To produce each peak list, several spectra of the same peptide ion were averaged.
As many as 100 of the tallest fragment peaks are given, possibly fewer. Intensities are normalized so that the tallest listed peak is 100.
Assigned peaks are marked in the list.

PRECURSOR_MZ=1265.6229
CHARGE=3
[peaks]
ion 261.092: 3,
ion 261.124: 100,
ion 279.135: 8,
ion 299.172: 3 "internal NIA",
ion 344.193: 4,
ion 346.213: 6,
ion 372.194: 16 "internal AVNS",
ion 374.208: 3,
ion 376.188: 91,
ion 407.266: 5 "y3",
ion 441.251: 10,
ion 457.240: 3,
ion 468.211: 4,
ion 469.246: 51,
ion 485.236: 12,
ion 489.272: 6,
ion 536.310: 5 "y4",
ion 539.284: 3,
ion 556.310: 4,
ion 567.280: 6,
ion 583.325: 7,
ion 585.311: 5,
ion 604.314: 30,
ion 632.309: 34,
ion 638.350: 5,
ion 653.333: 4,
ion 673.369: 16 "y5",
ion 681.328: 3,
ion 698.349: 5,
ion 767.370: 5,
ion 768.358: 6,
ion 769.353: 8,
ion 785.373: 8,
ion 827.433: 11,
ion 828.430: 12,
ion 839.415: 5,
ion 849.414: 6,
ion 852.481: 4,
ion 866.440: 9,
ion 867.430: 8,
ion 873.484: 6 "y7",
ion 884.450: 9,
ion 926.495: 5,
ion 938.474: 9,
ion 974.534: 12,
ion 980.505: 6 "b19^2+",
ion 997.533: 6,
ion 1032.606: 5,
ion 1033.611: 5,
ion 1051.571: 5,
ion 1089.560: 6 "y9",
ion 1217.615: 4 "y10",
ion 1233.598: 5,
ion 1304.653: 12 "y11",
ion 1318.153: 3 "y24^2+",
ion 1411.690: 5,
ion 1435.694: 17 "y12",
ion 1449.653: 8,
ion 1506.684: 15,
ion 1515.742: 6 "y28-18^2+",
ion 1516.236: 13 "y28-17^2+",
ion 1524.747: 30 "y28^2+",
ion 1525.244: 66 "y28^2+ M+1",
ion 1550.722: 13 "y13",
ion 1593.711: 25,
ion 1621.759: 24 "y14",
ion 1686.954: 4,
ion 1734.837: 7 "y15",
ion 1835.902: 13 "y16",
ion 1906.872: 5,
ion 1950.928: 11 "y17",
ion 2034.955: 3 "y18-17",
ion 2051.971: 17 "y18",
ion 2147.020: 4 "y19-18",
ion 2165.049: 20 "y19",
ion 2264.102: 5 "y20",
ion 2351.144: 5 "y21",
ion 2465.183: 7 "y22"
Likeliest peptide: AFQASNKNIADAVNSVLTDTIADMSQDTSIHEFIK
Reliability: 99%
Monoisotopic mass: 3793.8469 Da; Explained intensity: 36%; Bonds covered: 20 of 34; From protein: Uncharacterized lipoprotein YajG (yajG, P0ADA5); Location: 154-188

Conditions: The specimen is from Escherichia coli. Frag. method: HCD.